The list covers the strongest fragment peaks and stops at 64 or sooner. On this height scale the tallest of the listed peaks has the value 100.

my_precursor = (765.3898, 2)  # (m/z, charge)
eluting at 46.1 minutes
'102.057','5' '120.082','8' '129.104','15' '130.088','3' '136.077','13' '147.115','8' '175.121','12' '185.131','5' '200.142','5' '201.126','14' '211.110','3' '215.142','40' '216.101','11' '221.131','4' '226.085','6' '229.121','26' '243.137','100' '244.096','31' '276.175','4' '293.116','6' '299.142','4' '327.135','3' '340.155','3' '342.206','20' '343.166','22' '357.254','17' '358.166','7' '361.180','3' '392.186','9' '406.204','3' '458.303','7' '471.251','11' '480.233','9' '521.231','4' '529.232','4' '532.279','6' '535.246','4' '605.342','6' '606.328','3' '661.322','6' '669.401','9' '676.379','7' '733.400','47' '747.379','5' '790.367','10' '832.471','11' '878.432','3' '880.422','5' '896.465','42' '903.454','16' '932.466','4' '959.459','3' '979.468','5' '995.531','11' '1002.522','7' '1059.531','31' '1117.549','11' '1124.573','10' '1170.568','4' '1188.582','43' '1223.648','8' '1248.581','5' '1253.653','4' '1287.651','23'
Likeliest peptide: IEVEYYGAM(ox)TPLK (confidence 99%)
Mods: oxidation on M9
Formula: C70H108N14O22S
Explained intensity: 71%
Backbone bonds with an ion: 10 of 12
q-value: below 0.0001
Precursor neutral mass: 1528.765 Da
Residues the ladder does not order: I1-E2, P11-L12
Explained peaks: {"102.057": "immonium E", "129.104": "y1-H2O", "130.088": "y1-NH3", "136.077": "immonium Y", "147.115": "y1", "201.126": "int. EV-CO", "211.110": "int. EV-H2O", "215.142": "a2", "229.121": "int. EV", "243.137": "b2", "293.116": "int. EY", "340.155": "int. EVE-H2O", "342.206": "b3", "357.254": "y3", "358.166": "int. EVE", "392.186": "int. VEY", "458.303": "y4", "471.251": "b4", "521.231": "int. EVEY", "605.342": "y5", "669.401": "y7-CH4SO", "676.379": "y6", "733.400": "y7", "832.471": "y8-CH4SO", "896.465": "y8", "995.531": "y9-CH4SO", "1059.531": "y9", "1124.573": "y10-CH4SO", "1170.568": "y10-H2O", "1188.582": "y10", "1223.648": "y11-CH4SO", "1287.651": "y11"}
Apparently also in the isolation window: NEVADVIEEGDNVK/2 at m/z 765.88, with b2 244.096, b3 343.166, b5 529.232, y5 532.279, y6 661.322, y7 790.367, y8 903.454, y9 1002.522, y10 1117.549

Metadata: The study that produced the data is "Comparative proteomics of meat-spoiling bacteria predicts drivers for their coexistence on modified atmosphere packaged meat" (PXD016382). Digestion of the proteins employed trypsin. The instrument was Q Exactive HF-X, and the fragmentation method was HCD.